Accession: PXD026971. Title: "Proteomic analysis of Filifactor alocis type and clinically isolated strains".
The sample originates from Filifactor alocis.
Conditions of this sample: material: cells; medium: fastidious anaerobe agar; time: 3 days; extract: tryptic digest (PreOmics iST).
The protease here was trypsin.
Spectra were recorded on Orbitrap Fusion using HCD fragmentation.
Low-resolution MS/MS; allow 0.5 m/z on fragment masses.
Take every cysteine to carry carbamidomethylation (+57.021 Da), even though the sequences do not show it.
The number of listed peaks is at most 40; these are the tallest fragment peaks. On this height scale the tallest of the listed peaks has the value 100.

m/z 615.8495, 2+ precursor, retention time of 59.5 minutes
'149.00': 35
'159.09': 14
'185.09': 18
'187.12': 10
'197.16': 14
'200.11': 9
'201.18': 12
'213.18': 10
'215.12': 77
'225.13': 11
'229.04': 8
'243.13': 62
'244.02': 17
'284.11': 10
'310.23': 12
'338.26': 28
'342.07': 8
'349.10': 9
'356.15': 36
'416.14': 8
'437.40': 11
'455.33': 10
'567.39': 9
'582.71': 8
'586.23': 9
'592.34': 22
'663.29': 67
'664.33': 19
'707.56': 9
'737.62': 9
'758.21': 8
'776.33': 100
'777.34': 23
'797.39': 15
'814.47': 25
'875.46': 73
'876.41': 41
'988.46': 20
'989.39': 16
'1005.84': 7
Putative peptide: ELIVIAQDTTK (firm, 99%)
Bond coverage: 6 of 10 | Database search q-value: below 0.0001 | Taxon: Filifactor alocis | Measured neutral mass: 1229.684 Da | Order taken from the database: E1-L2, Q7-D8, T9-K11
Peaks accounted for: [(215.12, "a2"), (225.13, "b2-H2O"), (243.13, "b2"), (338.26, "b3-H2O"), (349.10, "y3"), (356.15, "b3"), (455.33, "b4"), (592.34, "y5"), (663.29, "y6"), (664.33, "y6 isotope"), (776.33, "y7"), (777.34, "y7 isotope"), (875.46, "y8"), (876.41, "y8 isotope"), (988.46, "y9"), (989.39, "y9 isotope")]